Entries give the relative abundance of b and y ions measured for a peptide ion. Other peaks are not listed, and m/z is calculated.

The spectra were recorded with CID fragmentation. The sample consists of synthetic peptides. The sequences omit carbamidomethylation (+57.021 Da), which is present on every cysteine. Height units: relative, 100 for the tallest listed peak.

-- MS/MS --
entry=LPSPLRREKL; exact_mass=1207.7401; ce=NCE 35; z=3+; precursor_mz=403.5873
Mass | rel. int. | ion
132.102 | 5 | y1
195.123 | 1 | y3++
211.144 | 3 | b2
260.197 | 2 | y2
273.174 | 1 | y4++
298.176 | 1 | b3
332.711 | 1 | b6++
351.224 | 2 | y5++
389.239 | 5 | y3
395.229 | 48 | b4
407.767 | 1 | y6++
410.761 | 1 | b7++
456.293 | 3 | y7++
475.283 | 1 | b8++
499.809 | 17 | y8++
508.313 | 1 | b5
545.341 | 11 | y4
548.335 | 100 | y9++
701.442 | 1 | y5
949.558 | 1 | b8

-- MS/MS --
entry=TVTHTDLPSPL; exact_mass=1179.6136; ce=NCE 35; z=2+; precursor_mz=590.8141
Mass | rel. int. | ion
201.123 | 3 | b2
229.155 | 83 | y2
302.171 | 1 | b3
316.187 | 9 | y3
328.156 | 1 | b6++
413.239 | 71 | y4
433.224 | 1 | b8++
439.230 | 2 | b4
440.232 | 1 | y8++
476.740 | 4 | b9++
490.756 | 1 | y9++
525.267 | 27 | b10++
526.324 | 12 | y5
540.278 | 3 | b5
540.290 | 3 | y10++
641.350 | 1 | y6
655.305 | 7 | b6
742.398 | 1 | y7
768.389 | 100 | b7
865.441 | 10 | b8
879.457 | 1 | y8
952.473 | 97 | b9
980.505 | 11 | y9
1049.526 | 1 | b10

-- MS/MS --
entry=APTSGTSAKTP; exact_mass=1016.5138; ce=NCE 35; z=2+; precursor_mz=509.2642
Mass | rel. int. | ion
169.097 | 5 | b2
217.118 | 33 | y2
252.145 | 1 | y5++
270.145 | 3 | b3
345.213 | 8 | y3
357.177 | 3 | b4
416.250 | 32 | y4
425.219 | 14 | y9++
451.733 | 61 | b10++
473.746 | 21 | y10++
503.282 | 10 | y5
515.246 | 1 | b6
602.278 | 1 | b7
604.330 | 6 | y6
661.352 | 6 | y7
673.315 | 10 | b8
748.384 | 8 | y8
801.410 | 68 | b9
849.431 | 10 | y9
902.458 | 100 | b10

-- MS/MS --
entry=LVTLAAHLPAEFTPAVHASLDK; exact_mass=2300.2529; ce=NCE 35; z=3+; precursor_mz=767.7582
Mass | rel. int. | ion
262.140 | 1 | y2
267.150 | 1 | y5++
314.207 | 2 | b3
335.680 | 1 | y6++
375.224 | 1 | y3
385.214 | 2 | y7++
410.258 | 1 | b8++
420.732 | 1 | y8++
427.292 | 1 | b4
458.784 | 1 | b9++
462.256 | 4 | y4
469.259 | 32 | y9++
494.303 | 1 | b10++
498.329 | 3 | b5
519.783 | 10 | y10++
533.293 | 9 | y5
558.824 | 6 | b11++
569.366 | 3 | b6
593.317 | 6 | y11++
632.358 | 13 | b12++
657.838 | 3 | y12++
670.352 | 17 | y6
682.882 | 15 | b13++
693.357 | 2 | y13++
706.425 | 7 | b7
731.409 | 4 | b14++
741.883 | 12 | y14++
769.420 | 1 | y7
798.425 | 13 | y15++
816.461 | 1 | b16++
819.509 | 14 | b8
840.457 | 7 | y8
866.954 | 12 | y16++
884.991 | 4 | b17++
902.473 | 18 | y17++
916.561 | 2 | b9
920.509 | 8 | b18++
937.510 | 100 | y9
964.025 | 3 | b19++
987.599 | 5 | b10
994.534 | 9 | y19++
1020.568 | 3 | b20++
1038.558 | 12 | y10
1045.057 | 41 | y20++
1078.081 | 14 | b21++
1094.592 | 2 | y21++
1116.641 | 21 | b11
1185.626 | 4 | y11
1263.710 | 7 | b12
1314.669 | 1 | y12
1364.757 | 12 | b13
1385.706 | 1 | y13
1482.759 | 5 | y14
1532.847 | 1 | b15
1595.843 | 1 | y15
1631.916 | 1 | b16

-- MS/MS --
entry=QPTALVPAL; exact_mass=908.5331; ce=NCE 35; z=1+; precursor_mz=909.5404
Mass | rel. int. | ion
300.192 | 3 | y3
327.166 | 1 | b3
398.203 | 1 | b4
399.260 | 3 | y4
511.287 | 9 | b5
512.344 | 1 | y5
583.381 | 1 | y6
610.356 | 100 | b6
684.429 | 1 | y7
707.409 | 2 | b7
778.446 | 8 | b8
781.482 | 1 | y8

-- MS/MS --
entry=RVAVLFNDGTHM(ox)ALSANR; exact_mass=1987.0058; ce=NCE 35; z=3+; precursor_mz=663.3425
Mass | rel. int. | ion
224.119 | 1 | y4++
256.177 | 1 | b2
270.187 | 2 | b5++
289.162 | 3 | y2
316.180 | 1 | y6++
327.214 | 2 | b3
360.199 | 8 | y3
400.742 | 2 | b7++
426.282 | 29 | b4
447.231 | 26 | y4
458.227 | 31 | y8++
458.256 | 31 | b8++
486.767 | 2 | b9++
508.751 | 6 | y9++
537.261 | 57 | y10++
537.291 | 57 | b10++
539.366 | 12 | b5
560.315 | 23 | y5
594.775 | 6 | y11++
605.820 | 45 | b11++
631.352 | 64 | y6
651.796 | 37 | y12++
679.338 | 24 | b12++
686.435 | 9 | b6
714.856 | 44 | b13++
725.331 | 7 | y13++
771.398 | 23 | b14++
778.388 | 31 | y7
781.873 | 9 | y14++
800.478 | 10 | b7
814.914 | 5 | b15++
831.407 | 4 | y15++
850.433 | 6 | b16++
866.925 | 5 | y16++
907.454 | 12 | b17++
915.447 | 100 | y8
915.505 | 100 | b8
916.460 | 43 | y17++
972.526 | 7 | b9
1016.494 | 3 | y9
1073.516 | 28 | y10
1073.574 | 28 | b10
1188.543 | 3 | y11
1210.633 | 2 | b11
1302.586 | 1 | y12
1357.668 | 1 | b12
1562.738 | 1 | y14

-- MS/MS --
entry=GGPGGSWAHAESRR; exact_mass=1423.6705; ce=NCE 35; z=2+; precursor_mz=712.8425
Mass | rel. int. | ion
212.103 | 3 | b3
269.124 | 8 | b4
326.146 | 7 | b5
331.220 | 3 | y2
404.180 | 1 | b9++
413.718 | 9 | y7++
418.252 | 53 | y3
439.699 | 4 | b10++
504.220 | 2 | b11++
547.295 | 9 | y4
550.273 | 17 | y9++
578.784 | 20 | y10++
599.257 | 23 | b7
607.295 | 14 | y11++
618.332 | 24 | y5
625.787 | 38 | b13++
655.821 | 73 | y12++
670.294 | 19 | b8
684.332 | 30 | y13++
755.391 | 16 | y6
807.353 | 45 | b9
826.428 | 11 | y7
878.390 | 34 | b10
1007.433 | 100 | b11
1012.507 | 3 | y8
1094.465 | 12 | b12
1099.539 | 1 | y9
1156.561 | 1 | y10
1213.582 | 3 | y11
1250.566 | 85 | b13
1310.635 | 1 | y12

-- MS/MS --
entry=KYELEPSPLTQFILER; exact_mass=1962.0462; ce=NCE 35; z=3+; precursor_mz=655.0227
Mass | rel. int. | ion
209.126 | 1 | y3++
211.108 | 1 | b3++
265.668 | 1 | y4++
292.166 | 1 | b2
304.162 | 20 | y2
332.171 | 1 | b5++
339.203 | 3 | y5++
380.697 | 2 | b6++
403.232 | 7 | y6++
417.246 | 46 | y3
421.208 | 3 | b3
424.213 | 4 | b7++
453.756 | 23 | y7++
472.740 | 10 | b8++
510.298 | 3 | y8++
529.282 | 10 | b9++
530.330 | 52 | y4
534.292 | 16 | b4
558.824 | 100 | y9++
579.806 | 27 | b10++
602.340 | 7 | y10++
643.835 | 60 | b11++
650.867 | 1 | y11++
663.335 | 40 | b5
677.398 | 58 | y5
715.388 | 10 | y12++
717.369 | 74 | b12++
760.388 | 8 | b6
773.911 | 67 | b13++
805.457 | 30 | y6
830.453 | 64 | b14++
836.451 | 2 | y14++
847.420 | 54 | b7
894.975 | 38 | b15++
906.504 | 24 | y7
917.983 | 6 | y15++
944.472 | 1 | b8
1019.588 | 5 | y8
1057.556 | 13 | b9
1116.641 | 6 | y9
1158.604 | 3 | b10
1203.673 | 1 | y10
1286.663 | 2 | b11
1300.726 | 1 | y11
1433.731 | 1 | b12
1546.815 | 1 | b13
1659.899 | 1 | b14

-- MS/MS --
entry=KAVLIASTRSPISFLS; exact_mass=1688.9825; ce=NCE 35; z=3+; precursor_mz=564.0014
Mass | rel. int. | ion
200.139 | 1 | b2
219.134 | 3 | y2
263.192 | 1 | b5++
298.710 | 1 | b6++
299.208 | 1 | b3
342.226 | 1 | b7++
366.202 | 1 | y3
392.750 | 1 | b8++
412.292 | 1 | b4
453.234 | 3 | y4
470.801 | 5 | b9++
504.280 | 1 | y9++
514.317 | 3 | b10++
525.376 | 1 | b5
562.843 | 1 | b11++
566.318 | 1 | y5
583.314 | 1 | y11++
596.413 | 1 | b6
619.385 | 20 | b12++
639.856 | 1 | y12++
662.901 | 15 | b13++
663.371 | 15 | y6
683.445 | 1 | b7
696.398 | 1 | y13++
736.435 | 100 | b14++
750.403 | 1 | y7
781.451 | 1 | y15++
784.493 | 1 | b8
792.977 | 83 | b15++
906.504 | 1 | y8
940.594 | 1 | b9
1007.552 | 1 | y9
1027.626 | 1 | b10
1094.584 | 1 | y10
1324.795 | 1 | b13

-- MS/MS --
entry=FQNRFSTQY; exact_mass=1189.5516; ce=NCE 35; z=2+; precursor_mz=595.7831
Mass | rel. int. | ion
182.081 | 3 | y1
276.134 | 17 | b2
310.140 | 11 | y2
347.177 | 1 | b5++
390.177 | 3 | b3
390.693 | 3 | b6++
401.198 | 1 | y6++
411.187 | 11 | y3
441.217 | 12 | b7++
458.220 | 1 | y7++
498.219 | 5 | y4
505.246 | 100 | b8++
522.249 | 4 | y8++
546.278 | 20 | b4
645.288 | 9 | y5
693.347 | 26 | b5
780.379 | 32 | b6
801.389 | 4 | y6
881.426 | 33 | b7
915.432 | 27 | y7
1009.485 | 15 | b8
1043.490 | 1 | y8

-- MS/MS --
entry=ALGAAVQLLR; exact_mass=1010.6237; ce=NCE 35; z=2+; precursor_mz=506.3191
Mass | rel. int. | ion
175.119 | 28 | y1
185.128 | 17 | b2
242.150 | 13 | b3
288.203 | 22 | y2
313.187 | 21 | b4
350.229 | 3 | y6++
384.224 | 33 | b5
401.287 | 17 | y3
414.259 | 20 | y8++
470.801 | 9 | y9++
483.293 | 36 | b6
529.346 | 55 | y4
611.351 | 10 | b7
628.414 | 71 | y5
699.451 | 67 | y6
724.435 | 20 | b8
770.488 | 10 | y7
827.510 | 100 | y8
837.519 | 63 | b9
940.594 | 1 | y9

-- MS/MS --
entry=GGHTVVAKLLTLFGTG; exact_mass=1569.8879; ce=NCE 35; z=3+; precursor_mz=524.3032
Mass | rel. int. | ion
177.082 | 2 | b4++
177.087 | 2 | y2
234.108 | 7 | y3
252.109 | 1 | b3
276.150 | 1 | b6++
311.669 | 1 | b7++
353.157 | 1 | b4
375.716 | 4 | b8++
381.177 | 12 | y4
432.259 | 9 | b9++
452.225 | 3 | b5
475.289 | 2 | y9++
488.801 | 79 | b10++
494.261 | 6 | y5
539.324 | 13 | b11++
551.294 | 4 | b6
560.342 | 1 | y11++
595.309 | 69 | y6
595.866 | 69 | b12++
622.331 | 5 | b7
660.400 | 10 | y13++
669.401 | 100 | b13++
697.911 | 26 | b14++
708.393 | 1 | y7
728.930 | 1 | y14++
748.435 | 7 | b15++
750.426 | 3 | b8
757.440 | 1 | y15++
821.477 | 1 | y8
863.510 | 1 | b9
949.572 | 1 | y9
976.594 | 1 | b10
1077.641 | 1 | b11
1190.726 | 1 | b12
1218.746 | 1 | y12